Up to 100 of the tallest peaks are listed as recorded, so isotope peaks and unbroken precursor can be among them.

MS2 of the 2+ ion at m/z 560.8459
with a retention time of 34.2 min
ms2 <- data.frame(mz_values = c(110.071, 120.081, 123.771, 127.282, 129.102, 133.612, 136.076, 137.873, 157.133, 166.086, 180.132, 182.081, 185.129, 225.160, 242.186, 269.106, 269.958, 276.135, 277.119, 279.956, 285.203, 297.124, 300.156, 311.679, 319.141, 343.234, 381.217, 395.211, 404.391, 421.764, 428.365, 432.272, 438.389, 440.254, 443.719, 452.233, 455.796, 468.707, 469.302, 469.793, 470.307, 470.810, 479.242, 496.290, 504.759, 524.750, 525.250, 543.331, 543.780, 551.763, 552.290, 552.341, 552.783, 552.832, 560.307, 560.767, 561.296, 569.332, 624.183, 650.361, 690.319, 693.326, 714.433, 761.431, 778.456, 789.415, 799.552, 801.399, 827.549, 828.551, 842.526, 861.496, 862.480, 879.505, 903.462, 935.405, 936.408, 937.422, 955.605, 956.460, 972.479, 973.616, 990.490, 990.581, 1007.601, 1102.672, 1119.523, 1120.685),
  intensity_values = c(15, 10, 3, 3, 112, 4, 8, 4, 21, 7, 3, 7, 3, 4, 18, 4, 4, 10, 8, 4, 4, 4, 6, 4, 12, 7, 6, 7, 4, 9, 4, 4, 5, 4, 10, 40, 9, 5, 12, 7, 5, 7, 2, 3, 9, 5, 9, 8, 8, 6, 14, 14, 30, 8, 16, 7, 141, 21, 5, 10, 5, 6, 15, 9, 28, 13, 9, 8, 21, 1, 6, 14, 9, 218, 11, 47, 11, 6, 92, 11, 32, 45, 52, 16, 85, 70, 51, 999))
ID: IKTKRSIQF (prob. 99%)
Mods: none | Residues whose order the peaks leave open: R5-I7
Labelled peaks: 166.086 [y1 +F]; 650.361 [y5]; 778.456 [y6 +K]; 879.505 [y7 +T]; 440.254 [y7²⁺]; 1007.601 [y8 +K]; 242.186 [b2 +IK]; 343.234 [b3 +T]; 827.549 [b7]; 955.605 [b8 +Q]; 276.135 [y2-H2O]; 277.119 [y2-NH3]; 761.431 [y6-NH3]; 381.217 [y6-NH3²⁺]; 861.496 [y7-H2O]; 862.480 [y7-NH3]; 990.581 [y8-NH3]; 225.160 [b2-NH3]; 469.302 [b8-H2O²⁺]; 469.793 [b8-NH3²⁺]; 799.552 [a7]; 1120.685 [precursor]; 120.081 [Imm-F]; 828.551 [b7 isotope]
Probably co-isolated: RKFHGYNSL [z=2] - 285.203 [b2]; 432.272 [b3]; 569.332 [b4]; 690.319 [y6]; 789.415 [b6]; 903.462 [b7]; 990.490 [b8]

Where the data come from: Biological source: Homo sapiens. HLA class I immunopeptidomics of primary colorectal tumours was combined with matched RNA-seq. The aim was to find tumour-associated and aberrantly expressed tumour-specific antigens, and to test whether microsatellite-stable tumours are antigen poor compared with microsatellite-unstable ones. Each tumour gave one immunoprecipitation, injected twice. Experimental condition: material: primary tumor tissue (colon); clinical group: colorectal adenocarcinoma; extract: HLA class I peptides (W6/32 immunoprecipitation). Take into account that no protease digestion was applied to these peptides. Recorded on Orbitrap Ascend.